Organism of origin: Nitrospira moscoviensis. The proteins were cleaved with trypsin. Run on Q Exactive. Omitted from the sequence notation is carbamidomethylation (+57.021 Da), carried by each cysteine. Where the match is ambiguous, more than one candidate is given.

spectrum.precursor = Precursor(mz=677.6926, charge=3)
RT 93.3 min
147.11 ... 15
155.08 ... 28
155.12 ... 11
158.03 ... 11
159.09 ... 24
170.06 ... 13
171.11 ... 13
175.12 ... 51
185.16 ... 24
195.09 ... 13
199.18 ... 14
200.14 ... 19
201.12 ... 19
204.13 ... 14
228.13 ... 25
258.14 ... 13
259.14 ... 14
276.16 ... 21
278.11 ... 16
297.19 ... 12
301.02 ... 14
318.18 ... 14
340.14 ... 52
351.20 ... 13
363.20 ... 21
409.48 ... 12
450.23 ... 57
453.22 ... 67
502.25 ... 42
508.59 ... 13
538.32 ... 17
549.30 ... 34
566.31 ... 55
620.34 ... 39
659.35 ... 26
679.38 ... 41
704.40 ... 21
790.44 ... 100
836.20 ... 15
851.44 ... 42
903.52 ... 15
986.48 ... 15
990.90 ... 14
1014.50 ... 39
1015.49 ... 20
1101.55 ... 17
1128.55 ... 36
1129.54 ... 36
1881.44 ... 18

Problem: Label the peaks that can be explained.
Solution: 790.44 (y8) | 453.22 (b4) | 450.23 (y4) | 566.31 (b5) | 340.14 (b3) | 175.12 (y1) | 851.44 (b8) | 679.38 (b6) | 620.34 (y6) | 1014.50 (b9) | 1128.55 (b10) | 549.30 (y5) | 659.35 (y7-H2O) | 228.13 (int NL) | 363.20 (y3) | 200.14 (int NL-CO) | 538.32 (a5) | 278.11 (int YN) | 903.52 (y9) | 259.14 (y2-NH3) | 171.11 (int LG) | 258.14 (int AVS)

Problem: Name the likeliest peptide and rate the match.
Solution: AMHLIIDGYNLLGAVSSTR (99%)

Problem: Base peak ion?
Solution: m/z: 790.44 | Ion: y8 | Description: the last 8 residues (LGAVSSTR), charge 1+

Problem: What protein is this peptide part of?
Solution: NYN domain-containing protein (NITMOv2_3463, A0A0K2GFW7), residues 2 to 20.

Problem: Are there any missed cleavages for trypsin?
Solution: No missed cleavages.

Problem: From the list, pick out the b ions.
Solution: b3, b4, b5, b6, b8, b9 and b10.